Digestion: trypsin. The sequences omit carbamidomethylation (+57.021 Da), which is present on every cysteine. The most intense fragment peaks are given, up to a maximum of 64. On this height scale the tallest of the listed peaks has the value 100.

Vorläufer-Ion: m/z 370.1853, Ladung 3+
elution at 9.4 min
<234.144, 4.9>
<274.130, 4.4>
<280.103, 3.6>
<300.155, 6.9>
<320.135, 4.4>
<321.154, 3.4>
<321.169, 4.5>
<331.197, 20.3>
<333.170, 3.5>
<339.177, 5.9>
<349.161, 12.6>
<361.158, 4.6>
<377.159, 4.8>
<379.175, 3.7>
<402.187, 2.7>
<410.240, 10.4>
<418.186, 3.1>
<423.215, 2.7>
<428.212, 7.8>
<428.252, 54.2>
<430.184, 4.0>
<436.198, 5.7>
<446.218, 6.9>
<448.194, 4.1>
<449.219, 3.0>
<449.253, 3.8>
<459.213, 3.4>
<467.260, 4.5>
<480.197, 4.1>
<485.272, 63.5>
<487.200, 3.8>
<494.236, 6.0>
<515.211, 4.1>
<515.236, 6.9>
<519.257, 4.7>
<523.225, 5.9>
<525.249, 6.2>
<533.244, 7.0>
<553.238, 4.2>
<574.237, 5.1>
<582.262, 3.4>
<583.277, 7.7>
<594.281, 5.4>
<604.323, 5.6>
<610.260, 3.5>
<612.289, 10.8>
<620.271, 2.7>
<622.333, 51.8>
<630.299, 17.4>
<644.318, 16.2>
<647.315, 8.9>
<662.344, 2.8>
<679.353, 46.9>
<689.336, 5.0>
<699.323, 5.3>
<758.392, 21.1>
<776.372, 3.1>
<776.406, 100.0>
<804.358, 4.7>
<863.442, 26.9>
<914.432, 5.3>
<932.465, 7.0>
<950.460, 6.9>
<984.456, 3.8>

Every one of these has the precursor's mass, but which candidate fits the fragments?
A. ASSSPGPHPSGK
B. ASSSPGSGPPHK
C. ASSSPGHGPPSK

C. b and y ions matched: 6 for A, 7 for B and 10 for C.

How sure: 0.99
Fragment matches:
y2	234.144
y3	331.197
int. PGHG	349.161
int. SPGH	379.175
y4-H2O	410.240
y9-H2O++	423.215
y4	428.252
int. PGHGP	446.218
y5-H2O	467.260
y5	485.272
y11++	519.257
y6-H2O	604.323
y6	622.333
y7	679.353
y8-H2O	758.392
y8	776.406
y9	863.442
y10-H2O	932.465
y10	950.460